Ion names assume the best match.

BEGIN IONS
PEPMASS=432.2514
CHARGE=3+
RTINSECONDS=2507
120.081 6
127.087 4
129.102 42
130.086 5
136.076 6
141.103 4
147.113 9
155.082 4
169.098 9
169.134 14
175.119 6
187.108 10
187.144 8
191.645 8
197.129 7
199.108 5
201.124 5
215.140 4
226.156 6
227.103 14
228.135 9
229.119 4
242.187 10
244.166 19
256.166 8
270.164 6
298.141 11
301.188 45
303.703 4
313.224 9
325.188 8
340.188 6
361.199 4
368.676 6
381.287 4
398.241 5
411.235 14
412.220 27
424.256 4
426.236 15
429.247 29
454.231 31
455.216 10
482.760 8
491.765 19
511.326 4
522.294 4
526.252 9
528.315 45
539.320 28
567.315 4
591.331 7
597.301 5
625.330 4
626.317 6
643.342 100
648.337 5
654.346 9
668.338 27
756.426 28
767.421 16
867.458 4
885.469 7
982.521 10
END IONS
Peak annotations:
m/z 147.113: y1
m/z 244.166: y2
m/z 301.188: y3
m/z 429.247: y4
m/z 528.315: y5
m/z 643.342: y6
m/z 756.426: y7
m/z 885.469: y8
m/z 982.521: y9
m/z 491.765: y9²⁺
m/z 591.331: y11²⁺
m/z 242.187: b2
m/z 313.224: b3
m/z 539.320: b5
m/z 270.164: b5²⁺
m/z 129.102: y1-H2O
m/z 130.086: y1-NH3
m/z 226.156: y2-H2O
m/z 411.235: y4-H2O
m/z 412.220: y4-NH3
m/z 625.330: y6-H2O
m/z 626.317: y6-NH3
m/z 867.458: y8-H2O
m/z 482.760: y9-H2O²⁺
m/z 197.129: b4-NH3²⁺
m/z 522.294: b5-NH3
m/z 511.326: a5
m/z 127.087: internal GP-CO
m/z 141.103: internal AP-CO
m/z 155.082: internal GP
m/z 169.098: internal AP
m/z 199.108: internal PE-CO
m/z 201.124: internal LD-CO
m/z 227.103: internal PE
m/z 228.135: internal VQ
m/z 229.119: internal LD
m/z 298.141: internal APE
m/z 340.188: internal PEL
m/z 426.236: internal KAPE
m/z 455.216: internal PELD
Top candidate: IKAPELDVQGPK - high
Molecular formula: C58H99N15O18 | Calculated monoisotopic mass: 1293.7293 Da | Precursor error: +2.4 ppm | Explained intensity: 74% | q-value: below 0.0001 | Precursor neutral mass: 1293.732 Da | Stretches of unproven order: none

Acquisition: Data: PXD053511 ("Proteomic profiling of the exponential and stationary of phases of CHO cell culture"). Species sampled: Cricetulus griseus. Recorded for this sample: strain: CHO-K1GS (non-antibody producing); material: cell pellet; medium: CD FortiCHO with 4 mM L-glutamine; treatment: cycloheximide before harvest; dose: 100 µg/ml for 5 min; time: 96 h (exponential phase). The digest was prepared with trypsin. For these measurements the instrument was Orbitrap Eclipse and fragmentation was done by HCD.